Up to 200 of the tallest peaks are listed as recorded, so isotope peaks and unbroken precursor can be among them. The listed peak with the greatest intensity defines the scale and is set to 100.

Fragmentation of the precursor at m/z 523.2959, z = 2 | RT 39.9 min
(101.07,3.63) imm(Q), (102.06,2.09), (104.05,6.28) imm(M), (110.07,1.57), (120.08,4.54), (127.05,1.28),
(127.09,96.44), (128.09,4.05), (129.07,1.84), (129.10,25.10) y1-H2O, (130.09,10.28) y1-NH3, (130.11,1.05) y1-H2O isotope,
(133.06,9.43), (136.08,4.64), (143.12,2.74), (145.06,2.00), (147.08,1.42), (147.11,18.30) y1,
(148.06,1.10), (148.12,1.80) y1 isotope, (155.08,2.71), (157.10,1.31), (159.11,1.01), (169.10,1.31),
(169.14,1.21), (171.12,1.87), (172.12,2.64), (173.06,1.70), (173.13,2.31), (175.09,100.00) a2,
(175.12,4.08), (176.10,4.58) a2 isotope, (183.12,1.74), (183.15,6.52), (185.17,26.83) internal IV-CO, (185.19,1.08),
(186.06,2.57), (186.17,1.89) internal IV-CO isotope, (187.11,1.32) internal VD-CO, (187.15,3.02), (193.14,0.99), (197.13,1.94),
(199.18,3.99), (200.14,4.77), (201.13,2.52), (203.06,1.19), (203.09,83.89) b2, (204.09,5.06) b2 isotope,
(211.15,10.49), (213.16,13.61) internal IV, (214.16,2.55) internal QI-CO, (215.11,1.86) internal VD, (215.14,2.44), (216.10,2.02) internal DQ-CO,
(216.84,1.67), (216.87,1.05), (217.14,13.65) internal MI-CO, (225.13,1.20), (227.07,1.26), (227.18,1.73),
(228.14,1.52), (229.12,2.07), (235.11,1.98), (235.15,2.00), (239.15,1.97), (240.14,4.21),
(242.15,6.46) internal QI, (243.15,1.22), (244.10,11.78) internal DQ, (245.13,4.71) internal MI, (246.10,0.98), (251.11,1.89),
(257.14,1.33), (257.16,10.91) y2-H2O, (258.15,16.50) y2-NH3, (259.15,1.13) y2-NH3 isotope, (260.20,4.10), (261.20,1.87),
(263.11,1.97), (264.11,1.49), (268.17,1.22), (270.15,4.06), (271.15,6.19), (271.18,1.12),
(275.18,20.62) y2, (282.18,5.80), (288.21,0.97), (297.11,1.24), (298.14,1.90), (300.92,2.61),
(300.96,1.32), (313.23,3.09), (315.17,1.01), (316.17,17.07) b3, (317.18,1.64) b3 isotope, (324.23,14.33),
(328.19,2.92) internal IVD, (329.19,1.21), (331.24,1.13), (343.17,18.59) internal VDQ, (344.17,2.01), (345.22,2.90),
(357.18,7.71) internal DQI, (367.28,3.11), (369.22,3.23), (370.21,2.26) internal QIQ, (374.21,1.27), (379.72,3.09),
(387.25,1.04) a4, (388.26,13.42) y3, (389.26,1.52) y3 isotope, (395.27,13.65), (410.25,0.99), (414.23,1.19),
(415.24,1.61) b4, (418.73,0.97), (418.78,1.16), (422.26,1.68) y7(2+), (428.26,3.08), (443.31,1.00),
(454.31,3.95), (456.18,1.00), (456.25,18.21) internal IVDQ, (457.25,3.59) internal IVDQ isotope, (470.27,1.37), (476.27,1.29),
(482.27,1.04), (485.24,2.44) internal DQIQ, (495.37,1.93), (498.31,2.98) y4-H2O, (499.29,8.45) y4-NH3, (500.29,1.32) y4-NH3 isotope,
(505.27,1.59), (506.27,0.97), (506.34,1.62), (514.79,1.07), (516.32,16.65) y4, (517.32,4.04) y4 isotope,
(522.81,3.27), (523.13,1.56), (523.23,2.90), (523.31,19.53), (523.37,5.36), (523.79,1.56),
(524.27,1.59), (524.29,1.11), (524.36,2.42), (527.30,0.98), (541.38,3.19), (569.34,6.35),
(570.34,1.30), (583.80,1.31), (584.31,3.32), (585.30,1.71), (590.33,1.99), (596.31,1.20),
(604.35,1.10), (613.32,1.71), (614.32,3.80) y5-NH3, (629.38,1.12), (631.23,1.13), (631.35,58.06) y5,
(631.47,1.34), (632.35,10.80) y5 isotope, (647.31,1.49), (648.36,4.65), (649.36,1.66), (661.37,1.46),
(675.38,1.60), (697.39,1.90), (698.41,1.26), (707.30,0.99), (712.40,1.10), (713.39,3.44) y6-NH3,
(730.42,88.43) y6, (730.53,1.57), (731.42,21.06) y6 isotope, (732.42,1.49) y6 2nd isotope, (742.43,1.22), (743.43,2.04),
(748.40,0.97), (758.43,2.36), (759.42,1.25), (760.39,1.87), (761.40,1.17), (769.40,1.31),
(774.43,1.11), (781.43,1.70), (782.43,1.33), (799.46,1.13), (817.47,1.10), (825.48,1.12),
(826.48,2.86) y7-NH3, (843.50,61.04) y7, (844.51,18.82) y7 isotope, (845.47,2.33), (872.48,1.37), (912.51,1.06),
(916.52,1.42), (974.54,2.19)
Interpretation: AMIVDQIQK
Assignment confidence: 0.99
Molecular formula: C45H80N12O14S
Bond coverage: 7 of 8
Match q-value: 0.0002
Protein: Glycine--tRNA ligase beta subunit (glyS, A0AAW9K0B3)
Residues the ladder does not order: A1-M2

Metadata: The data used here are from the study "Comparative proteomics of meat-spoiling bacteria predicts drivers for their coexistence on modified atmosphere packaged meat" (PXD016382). Recorded for this sample: material: bacterial cells; medium: meat simulation medium; time: exponential growth phase. The protein sample was treated with trypsin for digestion. Peptides were fragmented with HCD and the spectra were recorded on Q Exactive HF-X.